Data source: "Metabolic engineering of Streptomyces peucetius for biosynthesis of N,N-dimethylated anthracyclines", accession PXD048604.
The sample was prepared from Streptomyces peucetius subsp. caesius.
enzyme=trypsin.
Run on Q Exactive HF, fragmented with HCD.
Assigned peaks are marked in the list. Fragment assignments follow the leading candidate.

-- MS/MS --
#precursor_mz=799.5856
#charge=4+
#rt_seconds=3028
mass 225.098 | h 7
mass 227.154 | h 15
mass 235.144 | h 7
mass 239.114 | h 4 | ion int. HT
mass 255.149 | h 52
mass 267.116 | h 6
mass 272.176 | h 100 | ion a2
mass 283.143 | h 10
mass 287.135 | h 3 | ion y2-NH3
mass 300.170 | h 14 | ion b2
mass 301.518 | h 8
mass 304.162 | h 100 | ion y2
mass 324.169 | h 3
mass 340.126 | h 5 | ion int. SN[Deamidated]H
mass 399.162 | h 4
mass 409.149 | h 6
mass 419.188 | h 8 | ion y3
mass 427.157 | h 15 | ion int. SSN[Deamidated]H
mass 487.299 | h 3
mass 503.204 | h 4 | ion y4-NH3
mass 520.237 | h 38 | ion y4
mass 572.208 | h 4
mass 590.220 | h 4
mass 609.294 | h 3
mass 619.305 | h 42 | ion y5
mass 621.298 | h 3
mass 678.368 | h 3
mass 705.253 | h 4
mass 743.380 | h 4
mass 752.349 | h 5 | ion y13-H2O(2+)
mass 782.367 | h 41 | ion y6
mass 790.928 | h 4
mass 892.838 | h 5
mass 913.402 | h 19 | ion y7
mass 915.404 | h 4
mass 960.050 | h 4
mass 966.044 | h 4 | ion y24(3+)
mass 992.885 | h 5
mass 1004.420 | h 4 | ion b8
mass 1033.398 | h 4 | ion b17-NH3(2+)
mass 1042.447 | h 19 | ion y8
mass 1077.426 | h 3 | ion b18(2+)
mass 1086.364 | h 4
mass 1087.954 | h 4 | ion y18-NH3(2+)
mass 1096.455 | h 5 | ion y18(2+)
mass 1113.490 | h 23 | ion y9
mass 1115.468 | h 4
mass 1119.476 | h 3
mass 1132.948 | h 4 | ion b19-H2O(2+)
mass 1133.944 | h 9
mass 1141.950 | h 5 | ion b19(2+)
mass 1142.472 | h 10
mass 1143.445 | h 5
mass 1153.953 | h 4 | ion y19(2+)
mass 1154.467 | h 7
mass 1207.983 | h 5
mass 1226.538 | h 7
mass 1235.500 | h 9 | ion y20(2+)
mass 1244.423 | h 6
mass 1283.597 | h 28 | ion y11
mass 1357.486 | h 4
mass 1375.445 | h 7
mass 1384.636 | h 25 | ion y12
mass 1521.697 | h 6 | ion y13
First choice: WISSN[Deamidated]HYDC[Carbamidomethyl]SYEMHTGLAEMYVTDER
Reliability: 90%
Mods: deamidation on N5 and carbamidomethylation on C9
Precursor mass error: +2.4 ppm
Cleavages seen: 15 of 25